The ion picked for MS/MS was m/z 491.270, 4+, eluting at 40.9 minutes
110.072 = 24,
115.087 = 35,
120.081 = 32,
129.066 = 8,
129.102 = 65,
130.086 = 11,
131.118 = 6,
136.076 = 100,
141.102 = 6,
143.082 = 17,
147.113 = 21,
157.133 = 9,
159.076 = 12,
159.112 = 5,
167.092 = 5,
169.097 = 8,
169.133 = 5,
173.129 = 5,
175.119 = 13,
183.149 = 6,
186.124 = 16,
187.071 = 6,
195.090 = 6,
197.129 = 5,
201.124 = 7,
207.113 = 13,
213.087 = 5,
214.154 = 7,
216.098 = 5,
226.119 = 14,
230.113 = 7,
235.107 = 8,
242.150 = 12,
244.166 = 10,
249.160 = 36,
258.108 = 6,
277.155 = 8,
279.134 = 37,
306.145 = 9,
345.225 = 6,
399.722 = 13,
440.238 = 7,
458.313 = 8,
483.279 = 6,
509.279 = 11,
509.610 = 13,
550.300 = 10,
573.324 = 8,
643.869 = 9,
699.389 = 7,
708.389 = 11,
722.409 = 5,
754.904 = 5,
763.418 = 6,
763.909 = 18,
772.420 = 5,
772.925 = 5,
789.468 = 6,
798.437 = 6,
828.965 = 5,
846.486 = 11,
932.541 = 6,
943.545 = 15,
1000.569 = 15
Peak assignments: y1 147.11, y7 846.49, y8 943.55, y11^2 643.87, y12^2 708.39, y13^2 772.42, y14^2 828.97, b2 143.08, b3 306.15, y1-H2O 129.10, y1-NH3 130.09, y12-H2O^2 699.39, y13-H2O^2 763.42, y13-NH3^2 763.91, a2 115.09, Imm-Y 136.08, y13^2+i 772.93
Candidates, best first: {"AAYLQETGK[Carbamidomethyl]PLDETLKK": "55%", "AAYLQETGKPLDETLK[Carbamidomethyl]K": "10%"}

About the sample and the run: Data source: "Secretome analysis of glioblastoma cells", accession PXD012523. Derived from Homo sapiens. Sample conditions: strain: LN308 glioblastoma cell line; material: conditioned medium (secretome); medium: serum-free DMEM; extract: ethanol-precipitated proteins, tryptic digest. The sample was digested using trypsin. Peptides were fragmented with HCD and the spectra were recorded on Q Exactive.